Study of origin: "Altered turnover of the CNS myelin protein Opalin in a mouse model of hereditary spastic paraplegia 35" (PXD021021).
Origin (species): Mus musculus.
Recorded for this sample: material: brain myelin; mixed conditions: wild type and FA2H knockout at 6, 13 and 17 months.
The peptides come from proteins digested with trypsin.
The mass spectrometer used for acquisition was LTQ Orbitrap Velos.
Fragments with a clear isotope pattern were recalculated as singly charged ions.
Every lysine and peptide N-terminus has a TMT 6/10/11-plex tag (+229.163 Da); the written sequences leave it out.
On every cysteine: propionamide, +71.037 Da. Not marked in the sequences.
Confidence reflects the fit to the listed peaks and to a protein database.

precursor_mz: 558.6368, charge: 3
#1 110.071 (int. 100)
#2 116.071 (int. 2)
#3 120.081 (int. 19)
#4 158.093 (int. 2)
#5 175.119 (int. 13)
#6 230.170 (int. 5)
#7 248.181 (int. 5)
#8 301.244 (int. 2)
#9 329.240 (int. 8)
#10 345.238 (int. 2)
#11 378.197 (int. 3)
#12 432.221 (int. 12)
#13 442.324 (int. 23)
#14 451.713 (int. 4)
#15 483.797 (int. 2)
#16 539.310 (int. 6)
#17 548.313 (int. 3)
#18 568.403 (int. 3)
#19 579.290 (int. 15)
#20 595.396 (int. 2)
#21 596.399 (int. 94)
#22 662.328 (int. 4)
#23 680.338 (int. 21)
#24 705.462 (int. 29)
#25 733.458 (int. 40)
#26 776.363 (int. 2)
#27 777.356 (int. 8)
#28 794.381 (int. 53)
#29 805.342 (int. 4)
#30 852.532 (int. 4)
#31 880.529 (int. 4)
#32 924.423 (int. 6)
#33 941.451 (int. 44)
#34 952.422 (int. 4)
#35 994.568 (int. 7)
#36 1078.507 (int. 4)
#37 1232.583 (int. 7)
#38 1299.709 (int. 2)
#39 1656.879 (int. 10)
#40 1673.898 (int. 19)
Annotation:
m/z 110.07: imm. H
m/z 596.40: b4
m/z 794.38: y7
m/z 941.45: y8
m/z 733.46: b5
m/z 705.46: a5
m/z 442.32: b2
m/z 680.34: y6
m/z 120.08: imm. F
m/z 1673.90: precursor
m/z 579.29: y5
m/z 175.12: y1
m/z 432.22: y4
m/z 777.36: y7-NH3
m/z 329.24: b1
m/z 994.57: b7
m/z 1232.58: y11
m/z 924.42: y8-NH3
m/z 539.31: b8-H2O++
m/z 230.17: whole tag
m/z 1078.51: y9
m/z 880.53: b6
m/z 662.33: y6-H2O
m/z 852.53: a6
m/z 568.40: a4
m/z 548.31: b8++
m/z 158.09: y1-NH3
m/z 301.24: a1
m/z 1299.71: b10
Best candidate: VLPGHFNTFGAER
Confidence: 99%
Competing matches: -
Molecular formula: C74[13C]4H117N20[15N]O20; Monoisotopic mass: 1672.8888 Da; Mass error: -0.2 ppm; Matched intensity: 93%; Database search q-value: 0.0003; Protein: Acyl-coenzyme A thioesterase MBLAC2 (Mblac2, Q8BL86); Residues: 227-239; Species: Mus musculus; Neutral mass: 1672.889 Da; Order not fixed by the main ion series: P3-G4, A11-E12